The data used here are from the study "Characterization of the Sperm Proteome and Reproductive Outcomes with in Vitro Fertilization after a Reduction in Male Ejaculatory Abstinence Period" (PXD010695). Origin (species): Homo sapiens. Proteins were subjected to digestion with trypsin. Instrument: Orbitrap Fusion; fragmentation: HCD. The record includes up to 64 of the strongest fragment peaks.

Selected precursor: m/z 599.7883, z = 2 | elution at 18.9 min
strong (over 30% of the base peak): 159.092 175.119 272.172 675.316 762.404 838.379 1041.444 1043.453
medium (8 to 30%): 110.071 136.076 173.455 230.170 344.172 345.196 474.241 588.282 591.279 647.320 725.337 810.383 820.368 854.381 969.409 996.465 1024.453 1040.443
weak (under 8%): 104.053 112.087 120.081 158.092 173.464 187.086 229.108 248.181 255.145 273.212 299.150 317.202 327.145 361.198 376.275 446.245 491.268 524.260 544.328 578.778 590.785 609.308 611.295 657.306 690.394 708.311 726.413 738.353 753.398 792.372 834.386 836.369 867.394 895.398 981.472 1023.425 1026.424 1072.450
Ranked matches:
* (+229.16)-DENSYWR (prob. 99%)
Mods: a TMT 6/10/11-plex tag on the N-terminus | Molecular formula: C50[13C]4H76N13[15N]O17 | Precursor mass error: +0.3 ppm | Intensity explained: 50% | Backbone bonds with an ion: 6 of 6 | From protein: Acrosin-binding protein (ACRBP, Q8NEB7) | Organism: Homo sapiens | Precursor neutral mass: 1197.562 Da
Annotation: 175.119 y(1), 361.198 y(2), 524.260 y(3), 611.295 y(4), 725.337 y(5), 854.381 y(6), 345.196 b(1), 474.241 b(2), 588.282 b(3), 675.316 b(4), 838.379 b(5), 1024.453 b(6), 158.092 y(1)-NH3, 344.172 y(2)-NH3, 708.311 y(5)-NH3, 836.369 y(6)-H2O, 657.306 b(4)-H2O, 820.368 b(5)-H2O, 317.202 a(1), 446.245 a(2), 647.320 a(4), 810.383 a(5), 996.465 a(6), 590.785 prec-H2O++, 591.279 prec-NH3++, 112.087 immonium R-NH3, 136.076 immonium Y, 159.092 immonium W, 230.170 intact tag